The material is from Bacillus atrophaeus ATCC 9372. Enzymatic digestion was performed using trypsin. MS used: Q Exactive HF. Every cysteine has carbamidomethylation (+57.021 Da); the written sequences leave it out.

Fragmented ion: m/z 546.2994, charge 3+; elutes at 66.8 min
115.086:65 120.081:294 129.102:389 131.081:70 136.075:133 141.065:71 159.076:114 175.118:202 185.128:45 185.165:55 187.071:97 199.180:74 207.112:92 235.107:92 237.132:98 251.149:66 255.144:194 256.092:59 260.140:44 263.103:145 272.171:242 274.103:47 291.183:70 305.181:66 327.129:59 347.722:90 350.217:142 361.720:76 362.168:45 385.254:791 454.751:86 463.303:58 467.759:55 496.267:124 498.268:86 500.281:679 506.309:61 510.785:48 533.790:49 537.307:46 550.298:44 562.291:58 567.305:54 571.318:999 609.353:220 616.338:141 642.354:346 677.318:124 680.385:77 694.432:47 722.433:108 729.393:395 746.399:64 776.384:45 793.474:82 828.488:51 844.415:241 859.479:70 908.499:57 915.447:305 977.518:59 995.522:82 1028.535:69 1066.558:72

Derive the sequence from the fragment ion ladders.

Precursor record: m/z 546.2994 | charge 3+ | neutral mass 1635.876 Da.

Here is the y series, read from the C-terminus and starting from water plus a proton (19.018):
y1 175.118: +156.100 = R
y2 272.171: +97.053 = P
y3 385.254: +113.083 = L/I
y4 500.281: +115.027 = D
y5 571.318: +71.037 = A
y6 642.354: +71.036 = A
y7 729.393: +87.039 = S
y8 844.415: +115.022 = D
y9 915.447: +71.032 = A
y10 1028.535: +113.088 = L/I
Gap from the last y ion to MH+: 608.35 = a stretch of undetermined residues

b fragments, read from the N-terminus, starting with one proton (1.007):
b2 260.140: +259.133 = a gap that fits K + M (order open)
b4 496.267: +236.127 = a gap that fits H + V (order open)
b5 609.353: +113.086 = L/I
b6 722.433: +113.080 = L/I
b7 793.474: +71.041 = A
b8 908.499: +115.025 = D
b9 995.522: +87.023 = S
b10 1066.558: +71.036 = A

What the steps support is <gap 259.133><gap 236.127>LLADSAADLPR; they leave the rest open. Mass does not tell L from I, so L stands for either.

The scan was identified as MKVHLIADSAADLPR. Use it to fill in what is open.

259.133 = MK (calculated 259.135)
236.127 = VH (calculated 236.127)
The peptide's calculated mass is 1635.877 Da.

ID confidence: firm
Explained peaks: 131.081 int(SA-CO); 141.065 int(SA-H2O); 159.076 int(SA); 175.118 y1; 185.128 int(IA); 187.071 int(AD); 237.132 int(VH); 251.149 int(HL); 255.144 y2-NH3; 256.092 int(ADS-H2O); 260.140 b2; 272.171 y2; 274.103 int(ADS); 305.181 b5^2; 350.217 int(VHL); 361.720 b6^2; 385.254 y3; 454.751 b8^2; 463.303 int(VHLI); 496.267 b4; 498.268 b9^2; 500.281 y4; 533.790 b10^2; 571.318 y5; 609.353 b5; 642.354 y6; 722.433 b6; 729.393 y7; 793.474 b7; 844.415 y8; 908.499 b8; 915.447 y9; 977.518 b9-H2O; 995.522 b9; 1028.535 y10; 1066.558 b10